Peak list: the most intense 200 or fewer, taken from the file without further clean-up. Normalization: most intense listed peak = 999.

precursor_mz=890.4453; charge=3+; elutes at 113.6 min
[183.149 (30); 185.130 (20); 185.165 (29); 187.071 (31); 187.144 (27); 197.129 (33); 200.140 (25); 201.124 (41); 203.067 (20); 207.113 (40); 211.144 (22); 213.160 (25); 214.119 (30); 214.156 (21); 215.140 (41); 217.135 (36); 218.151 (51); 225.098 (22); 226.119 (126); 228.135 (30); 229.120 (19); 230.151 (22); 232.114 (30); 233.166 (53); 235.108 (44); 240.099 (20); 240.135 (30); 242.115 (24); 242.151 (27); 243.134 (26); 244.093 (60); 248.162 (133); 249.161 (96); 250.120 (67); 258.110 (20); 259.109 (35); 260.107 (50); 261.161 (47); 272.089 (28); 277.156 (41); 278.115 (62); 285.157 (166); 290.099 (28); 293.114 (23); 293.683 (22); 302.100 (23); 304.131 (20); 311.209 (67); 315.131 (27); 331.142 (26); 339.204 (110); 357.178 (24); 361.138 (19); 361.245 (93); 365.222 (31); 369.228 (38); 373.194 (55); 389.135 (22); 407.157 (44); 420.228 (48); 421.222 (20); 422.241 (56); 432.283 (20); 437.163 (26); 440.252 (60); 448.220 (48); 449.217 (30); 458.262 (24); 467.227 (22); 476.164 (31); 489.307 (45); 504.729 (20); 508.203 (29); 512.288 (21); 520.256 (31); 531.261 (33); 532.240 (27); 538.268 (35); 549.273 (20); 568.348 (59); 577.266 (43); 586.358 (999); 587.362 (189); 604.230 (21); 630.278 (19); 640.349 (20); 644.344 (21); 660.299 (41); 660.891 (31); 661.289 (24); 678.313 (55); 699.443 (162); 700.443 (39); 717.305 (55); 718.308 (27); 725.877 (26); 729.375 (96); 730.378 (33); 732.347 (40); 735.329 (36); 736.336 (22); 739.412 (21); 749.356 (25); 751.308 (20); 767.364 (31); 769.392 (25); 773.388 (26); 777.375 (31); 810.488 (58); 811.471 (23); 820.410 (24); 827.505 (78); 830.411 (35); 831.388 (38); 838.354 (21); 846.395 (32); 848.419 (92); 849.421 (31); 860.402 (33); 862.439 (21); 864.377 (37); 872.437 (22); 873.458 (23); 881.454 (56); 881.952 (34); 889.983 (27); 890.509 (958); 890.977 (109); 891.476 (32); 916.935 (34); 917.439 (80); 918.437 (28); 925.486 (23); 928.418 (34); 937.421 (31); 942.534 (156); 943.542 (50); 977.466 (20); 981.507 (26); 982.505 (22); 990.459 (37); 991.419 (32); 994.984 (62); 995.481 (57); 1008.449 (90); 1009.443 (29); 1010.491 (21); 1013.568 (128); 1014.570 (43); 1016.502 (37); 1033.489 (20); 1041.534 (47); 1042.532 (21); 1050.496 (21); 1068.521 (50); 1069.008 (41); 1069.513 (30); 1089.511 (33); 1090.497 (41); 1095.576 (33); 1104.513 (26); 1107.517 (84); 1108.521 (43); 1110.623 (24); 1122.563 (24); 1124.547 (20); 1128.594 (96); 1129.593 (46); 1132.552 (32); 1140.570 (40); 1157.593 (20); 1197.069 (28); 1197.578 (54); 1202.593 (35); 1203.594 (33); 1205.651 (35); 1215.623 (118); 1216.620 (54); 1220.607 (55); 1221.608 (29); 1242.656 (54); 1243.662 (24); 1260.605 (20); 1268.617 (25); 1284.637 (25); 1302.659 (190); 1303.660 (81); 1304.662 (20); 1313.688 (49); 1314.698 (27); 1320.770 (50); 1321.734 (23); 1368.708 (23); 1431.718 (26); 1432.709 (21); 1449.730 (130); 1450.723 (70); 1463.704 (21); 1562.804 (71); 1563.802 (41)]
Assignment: AVNYETGLC[Carbamidomethyl]VLFSSDADQLPGALTK
Certainty: confident
PTMs: carbamidomethylation on C9
Share of listed intensity explained: 57%
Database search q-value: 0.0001
Protein match: Uncharacterized protein (A0A8R2AQ50)
Organism: Bombyx mori
Measured neutral mass: 2668.314 Da
Order not shown by the fragments: A1-N3, T24-K25
Identified fragments: y(2)+ 248.162, y(3)+ 361.245, y(4)+ 432.283, y(5)+ 489.307, y(6)+ 586.358, y(6)++ 293.683, y(7)+ 699.443, y(8)+ 827.505, y(9)+ 942.534, y(10)+ 1013.568, y(11)+ 1128.594, y(12)+ 1215.623, y(13)+ 1302.659, y(14)+ 1449.730, y(15)+ 1562.804, b(3)+ 285.157, b(4)+ 448.220, b(5)+ 577.266, b(6)+ 678.313, b(7)+ 735.329, b(8)+ 848.419, b(9)+ 1008.449, b(10)+ 1107.517, b(11)+ 1220.607, y(2)-H2O+ 230.151, y(6)-H2O+ 568.348, y(13)-H2O+ 1284.637, y(14)-H2O+ 1431.718, y(15)-NH3++ 773.388, b(6)-H2O+ 660.299, b(6)-NH3+ 661.289, b(8)-H2O+ 830.411, b(8)-NH3+ 831.388, b(9)-NH3+ 991.419, b(10)-H2O+ 1089.511, b(10)-NH3+ 1090.497, b(11)-H2O+ 1202.593, a(4)+ 420.228, a(5)+ 549.273, internal-LP-CO 183.149, internal-AL 185.130, internal-VL-CO 185.165, internal-DA 187.071, internal-LT-CO 187.144, internal-LT-H2O 197.129, internal-SD 203.067, internal-FS-CO 207.113, internal-LP 211.144, internal-VL 213.160, internal-VN 214.119, internal-QL-CO 214.156, internal-LT 215.140, internal-PGA 226.119, internal-C[Carbamidomethyl]V-CO 232.114, internal-LF-CO 233.166, internal-FS 235.108, internal-QL 242.151, internal-DQ 244.093, internal-NY-CO 250.120, internal-C[Carbamidomethyl]V 260.107, internal-LF 261.161, internal-SSD-H2O 272.089, internal-NY 278.115, internal-SSD 290.099, internal-YE 293.114, internal-DAD 302.100, internal-ADQ 315.131, internal-GLC[Carbamidomethyl] 331.142, internal-QLP 339.204, internal-DQL 357.178, internal-SSDA 361.138, internal-LC[Carbamidomethyl]V 373.194, internal-SDAD 389.135, internal-NYE 407.157, internal-PGALT 440.252, internal-NYET 508.203, y(6)+ isotope 587.362, y(7)+ isotope 700.443, b(7)+ isotope 736.336, b(8)+ isotope 849.421, y(9)+ isotope 943.542, y(10)+ isotope 1014.570, b(10)+ isotope 1108.521, y(11)+ isotope 1129.593, b(11)-H2O+ isotope 1203.594, y(12)+ isotope 1216.620, b(11)+ isotope 1221.608, y(13)+ isotope 1303.660, y(13)+ 2nd isotope 1304.662, y(14)-H2O+ isotope 1432.709, y(14)+ isotope 1450.723, y(15)+ isotope 1563.802
Another precursor seems to contribute: ELSHAFNEIVQFFAK, charge 2, m/z 890.46; its peaks: y(2)+ 218.151, b(2)+ 243.134, y(3)+ 365.222, b(4)+ 467.227, y(4)+ 512.288, b(5)+ 538.268, y(5)+ 640.349, y(6)+ 739.412, b(8)+ 928.418, b(10)+ 1140.570, y(10)+ 1242.656, y(11)+ 1313.688

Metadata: The biological material was derived from Bombyx mori. Sample details: material: whole animal; time: pupa, day 3 post-pupation; stage: pupa. Enzymatic digestion was performed using trypsin. The fragmentation method was HCD, and the measurements were made on Orbitrap Exploris 480.